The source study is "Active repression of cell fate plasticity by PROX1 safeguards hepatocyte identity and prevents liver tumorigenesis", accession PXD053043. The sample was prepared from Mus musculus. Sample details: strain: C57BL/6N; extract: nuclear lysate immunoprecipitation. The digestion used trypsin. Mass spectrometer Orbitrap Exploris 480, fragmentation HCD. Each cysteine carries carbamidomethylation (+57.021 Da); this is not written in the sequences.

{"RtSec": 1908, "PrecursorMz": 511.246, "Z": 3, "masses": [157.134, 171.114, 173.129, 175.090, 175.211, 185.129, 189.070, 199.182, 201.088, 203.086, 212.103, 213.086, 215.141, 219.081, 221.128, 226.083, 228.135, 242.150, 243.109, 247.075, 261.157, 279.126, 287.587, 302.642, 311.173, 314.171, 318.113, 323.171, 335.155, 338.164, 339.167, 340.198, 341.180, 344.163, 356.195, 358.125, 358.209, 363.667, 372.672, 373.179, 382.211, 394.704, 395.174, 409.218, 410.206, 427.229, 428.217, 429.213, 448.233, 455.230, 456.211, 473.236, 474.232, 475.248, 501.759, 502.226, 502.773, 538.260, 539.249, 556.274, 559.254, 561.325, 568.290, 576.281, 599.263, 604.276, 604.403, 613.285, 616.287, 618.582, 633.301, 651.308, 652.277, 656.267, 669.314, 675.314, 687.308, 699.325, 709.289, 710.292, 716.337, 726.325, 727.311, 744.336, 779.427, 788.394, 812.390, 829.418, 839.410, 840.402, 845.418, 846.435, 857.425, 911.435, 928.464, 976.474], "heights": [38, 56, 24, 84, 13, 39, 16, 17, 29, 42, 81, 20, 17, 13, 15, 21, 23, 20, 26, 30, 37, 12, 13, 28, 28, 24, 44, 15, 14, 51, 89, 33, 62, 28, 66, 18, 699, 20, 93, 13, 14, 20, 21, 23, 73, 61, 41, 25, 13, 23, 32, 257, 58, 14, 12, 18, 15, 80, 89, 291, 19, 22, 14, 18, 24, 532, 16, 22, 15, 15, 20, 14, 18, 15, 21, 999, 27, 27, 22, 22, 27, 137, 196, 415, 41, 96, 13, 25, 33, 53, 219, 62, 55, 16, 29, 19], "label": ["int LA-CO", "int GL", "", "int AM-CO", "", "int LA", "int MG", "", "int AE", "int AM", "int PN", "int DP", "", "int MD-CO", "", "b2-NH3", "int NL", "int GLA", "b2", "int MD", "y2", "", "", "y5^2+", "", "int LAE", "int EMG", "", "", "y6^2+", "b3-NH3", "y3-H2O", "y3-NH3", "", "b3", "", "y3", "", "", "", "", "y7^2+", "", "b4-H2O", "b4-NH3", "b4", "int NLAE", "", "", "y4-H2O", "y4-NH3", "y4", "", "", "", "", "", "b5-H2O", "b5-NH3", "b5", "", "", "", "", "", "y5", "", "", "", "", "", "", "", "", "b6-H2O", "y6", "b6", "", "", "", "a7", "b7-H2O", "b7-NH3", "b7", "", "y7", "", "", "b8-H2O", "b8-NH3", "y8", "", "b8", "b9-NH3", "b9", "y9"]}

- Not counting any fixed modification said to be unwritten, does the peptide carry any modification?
  None to report.

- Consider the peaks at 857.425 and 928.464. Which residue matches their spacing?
  The distance between the peaks is 71.039, which fits the residue mass of alanine (A), 71.037.

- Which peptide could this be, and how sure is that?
  QNLAEMGLAMDPNK (confident, 99%)

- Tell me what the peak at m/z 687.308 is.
  m/z 687.308 is assigned as b6, that is, the first 6 residues (QNLAEM), charge 1+.